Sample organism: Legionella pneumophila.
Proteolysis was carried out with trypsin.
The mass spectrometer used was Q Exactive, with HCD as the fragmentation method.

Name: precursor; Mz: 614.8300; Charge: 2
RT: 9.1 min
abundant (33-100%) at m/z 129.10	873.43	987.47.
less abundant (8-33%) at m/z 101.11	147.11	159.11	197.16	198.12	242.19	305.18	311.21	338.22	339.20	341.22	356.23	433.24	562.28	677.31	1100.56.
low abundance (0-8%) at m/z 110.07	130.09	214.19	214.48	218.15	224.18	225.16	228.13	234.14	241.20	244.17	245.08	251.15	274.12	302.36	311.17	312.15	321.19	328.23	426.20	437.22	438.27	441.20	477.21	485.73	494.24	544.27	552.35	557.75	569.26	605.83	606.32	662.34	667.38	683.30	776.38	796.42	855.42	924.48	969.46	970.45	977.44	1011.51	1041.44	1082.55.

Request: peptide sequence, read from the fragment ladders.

The precursor ion (m/z 614.8300, charge 2+) has a neutral mass of 1227.645 Da.

y ladder (C-terminus first), start = water + proton (19.018):
y1 147.11: +128.09 = K
y2 218.15: +71.04 = A
y3 305.18: +87.03 = S
y4 433.24: +128.06 = Q
y5 562.28: +129.04 = E
y6 677.31: +115.03 = D
y7 776.38: +99.07 = V
y8 873.43: +97.05 = P
y9 987.47: +114.04 = N
y10 1100.56: +113.09 = L/I
The gap from the last y ion to the whole peptide (MH+) is 128.09, which corresponds to K

With a proton (1.007) as the starting point, the b ladder from the N-terminus reads:
b2 242.19: +241.18 = possibly K + L/I
b3 356.23: +114.04 = N
b5 552.35: +196.12 = possibly P + V
b6 667.38: +115.03 = D
b7 796.42: +129.04 = E
b8 924.48: +128.06 = Q
b9 1011.51: +87.03 = S
b10 1082.55: +71.04 = A
From the final b ion to the whole peptide (MH+ minus water): 128.09 = K

Matched peptide: KINPVDEQSAK. Calculated mass: 1227.646 Da. Note that the steps do not separate L from I.

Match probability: 99%
Peaks accounted for:
y1 147.11
y2 218.15
y3 305.18
y4 433.24
y5 562.28
y6 677.31
y7 776.38
y8 873.43
y8++ 437.22
y9 987.47
y9++ 494.24
y10 1100.56
b2 242.19
b3 356.23
b5 552.35
b6 667.38
b7 796.42
b8 924.48
b9 1011.51
b10 1082.55
y1-H2O 129.10
y1-NH3 130.09
y5-H2O 544.27
y8-H2O 855.42
y9-H2O 969.46
y9-NH3 970.45
y9-NH3++ 485.73
b2-H2O 224.18
b2-NH3 225.16
b3-H2O 338.22
b3-NH3 339.20
a1 101.11
a2 214.19
a3 328.23
p-H2O++ 605.83
p-NH3++ 606.32
int IN 228.13
int DE 245.08
int NPV 311.17
int PVD 312.15
int NPVD 426.20
int PVDE 441.20
int PVDEQ 569.26